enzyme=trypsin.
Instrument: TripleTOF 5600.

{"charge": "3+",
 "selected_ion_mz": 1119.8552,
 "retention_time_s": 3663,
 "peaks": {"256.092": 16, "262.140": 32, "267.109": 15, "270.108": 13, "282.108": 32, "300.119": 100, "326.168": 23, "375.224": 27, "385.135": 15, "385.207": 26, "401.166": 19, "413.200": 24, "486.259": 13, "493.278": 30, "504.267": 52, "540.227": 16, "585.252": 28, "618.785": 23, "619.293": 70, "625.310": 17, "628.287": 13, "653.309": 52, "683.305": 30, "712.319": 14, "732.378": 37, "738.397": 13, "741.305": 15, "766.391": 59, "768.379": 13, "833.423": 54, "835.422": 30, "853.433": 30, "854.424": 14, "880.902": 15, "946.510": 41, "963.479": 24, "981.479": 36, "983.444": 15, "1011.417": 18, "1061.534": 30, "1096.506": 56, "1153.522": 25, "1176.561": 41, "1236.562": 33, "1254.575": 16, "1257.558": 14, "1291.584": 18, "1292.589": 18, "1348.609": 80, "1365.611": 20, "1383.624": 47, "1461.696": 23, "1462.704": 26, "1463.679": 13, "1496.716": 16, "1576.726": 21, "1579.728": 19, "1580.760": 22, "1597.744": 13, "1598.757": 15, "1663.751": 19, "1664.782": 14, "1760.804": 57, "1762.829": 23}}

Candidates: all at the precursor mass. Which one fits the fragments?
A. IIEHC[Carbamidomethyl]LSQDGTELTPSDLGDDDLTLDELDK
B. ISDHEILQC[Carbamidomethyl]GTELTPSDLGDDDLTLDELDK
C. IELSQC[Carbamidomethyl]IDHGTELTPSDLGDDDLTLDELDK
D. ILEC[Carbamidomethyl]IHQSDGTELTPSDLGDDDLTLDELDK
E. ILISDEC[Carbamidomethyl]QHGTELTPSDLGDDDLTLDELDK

A fits best. Count the b and y ions that match: 27 for A, 22 for B, 23 for C, 24 for D and 22 for E.

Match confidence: 99%
Marked peaks: 262.140 y2+, 375.224 y3+, 504.267 y4+, 619.293 y5+, 732.378 y6+, 833.423 y7+, 946.510 y8+, 1061.534 y9+, 1176.561 y10+, 1291.584 y11+, 1348.609 y12+, 1461.696 y13+, 1576.726 y14+, 1663.751 y15+, 1760.804 y16+, 880.902 y16++, 493.278 b4+, 653.309 b5+, 766.391 b6+, 853.433 b7+, 981.479 b8+, 1096.506 b9+, 1153.522 b10+, 1254.575 b11+, 1383.624 b12+, 1496.716 b13+, 1597.744 b14+, 486.259 y4-H2O+, 835.422 b7-H2O+, 963.479 b8-H2O+, 1236.562 b11-H2O+, 618.785 b11-H2O++, 1365.611 b12-H2O+, 683.305 b12-H2O++, 1579.728 b14-H2O+, 625.310 a5+, 738.397 a6+, 267.109 int(EH), 282.108 int(PSD-H2O), 300.119 int(PSD), 401.166 int(TPSD), 413.200 int(PSDL), 540.227 int(IEHC[Carbamidomethyl]), 585.252 int(PSDLGD), 1292.589 y11+ M+1, 1462.704 y13+ M+1, 1598.757 b14+ M+1